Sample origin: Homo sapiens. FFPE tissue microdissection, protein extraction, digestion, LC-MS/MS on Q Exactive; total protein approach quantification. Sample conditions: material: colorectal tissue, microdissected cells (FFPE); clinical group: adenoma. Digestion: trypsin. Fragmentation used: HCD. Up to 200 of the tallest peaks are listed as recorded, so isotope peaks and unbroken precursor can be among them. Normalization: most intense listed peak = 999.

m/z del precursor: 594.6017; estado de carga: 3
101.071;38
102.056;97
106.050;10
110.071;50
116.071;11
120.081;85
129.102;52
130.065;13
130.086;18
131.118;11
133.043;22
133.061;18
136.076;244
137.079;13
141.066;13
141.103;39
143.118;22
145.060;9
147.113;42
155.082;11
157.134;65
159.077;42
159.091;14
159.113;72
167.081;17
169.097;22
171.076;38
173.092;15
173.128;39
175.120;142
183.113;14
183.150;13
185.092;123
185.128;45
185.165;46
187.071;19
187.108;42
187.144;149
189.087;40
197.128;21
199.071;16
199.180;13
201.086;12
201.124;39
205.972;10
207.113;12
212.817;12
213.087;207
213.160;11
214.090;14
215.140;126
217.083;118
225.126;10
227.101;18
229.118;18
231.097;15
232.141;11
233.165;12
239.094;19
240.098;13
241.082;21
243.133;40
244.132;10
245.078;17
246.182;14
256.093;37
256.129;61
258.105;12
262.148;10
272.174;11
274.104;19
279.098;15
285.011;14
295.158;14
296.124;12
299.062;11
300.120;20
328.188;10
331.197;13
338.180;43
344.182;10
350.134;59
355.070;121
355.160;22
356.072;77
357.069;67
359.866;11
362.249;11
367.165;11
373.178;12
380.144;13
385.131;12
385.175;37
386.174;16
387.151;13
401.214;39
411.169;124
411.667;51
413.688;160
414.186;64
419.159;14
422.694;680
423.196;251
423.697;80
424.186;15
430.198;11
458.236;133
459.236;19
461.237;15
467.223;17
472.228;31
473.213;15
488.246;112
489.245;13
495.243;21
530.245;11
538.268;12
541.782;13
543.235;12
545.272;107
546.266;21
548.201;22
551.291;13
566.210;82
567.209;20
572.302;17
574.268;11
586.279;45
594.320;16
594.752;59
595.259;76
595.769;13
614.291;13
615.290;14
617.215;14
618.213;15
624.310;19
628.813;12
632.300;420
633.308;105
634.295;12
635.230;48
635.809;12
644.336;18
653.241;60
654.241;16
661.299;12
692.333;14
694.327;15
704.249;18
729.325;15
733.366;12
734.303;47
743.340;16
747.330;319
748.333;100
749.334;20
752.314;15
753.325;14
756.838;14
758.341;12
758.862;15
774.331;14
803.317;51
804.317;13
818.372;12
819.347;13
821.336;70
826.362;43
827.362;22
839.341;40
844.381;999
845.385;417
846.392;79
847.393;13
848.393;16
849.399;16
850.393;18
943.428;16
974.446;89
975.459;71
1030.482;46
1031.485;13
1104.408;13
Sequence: TDYN[Deamidated]ASVSVPDSSGPER (0.99)
Modified residues: deamidation on N4 | Chemical formula: C73H112N20O32 | Theoretical neutral mass: 1780.7752 Da | Bond coverage: 13 of 16 | Measured neutral mass: 1780.783 Da | Residues the ladder does not order: T1-D2, N4-A5, P15-E16
Matched peaks:
102.056 Imm-E
136.076 Imm-Y
137.079 Imm-Y isotope
141.066 int. AS-H2O
145.060 int. SG
155.082 int. GP
159.077 int. AS
159.113 int. SV-CO
169.097 int. SV-H2O
175.120 y1+
185.092 int. PD-CO
187.071 int. N[Deamidated]A
187.108 int. SV
189.087 a2+
197.128 int. VP
199.071 b2-H2O+
213.087 int. PD
214.090 int. PD isotope
217.083 b2+
227.101 int. PE
256.093 int. N[Deamidated]AS-H2O
274.104 int. N[Deamidated]AS
279.098 int. DY
300.120 int. PDS
350.134 int. YN[Deamidated]A
380.144 b3+
387.151 int. PDSS
401.214 y3+
413.688 y8-H2O++
414.186 y8-H2O++ isotope
422.694 y8++
423.196 y8++ isotope
423.697 y8++ 2nd isotope
458.236 y4+
459.236 y4+ isotope
472.228 y9++
545.272 y5+
548.201 b5-H2O+
566.210 b5+
567.209 b5+ isotope
614.291 y6-H2O+
632.300 y6+
633.308 y6+ isotope
635.230 b6-H2O+
653.241 b6+
654.241 b6+ isotope
729.325 y7-H2O+
734.303 b7-H2O+
747.330 y7+
748.333 y7+ isotope
749.334 y7+ 2nd isotope
752.314 b7+
821.336 b8-H2O+
826.362 y8-H2O+
827.362 y8-H2O+ isotope
839.341 b8+
844.381 y8+
845.385 y8+ isotope
846.392 y8+ 2nd isotope
847.393 y8+ 3rd isotope
1030.482 y10+
1031.485 y10+ isotope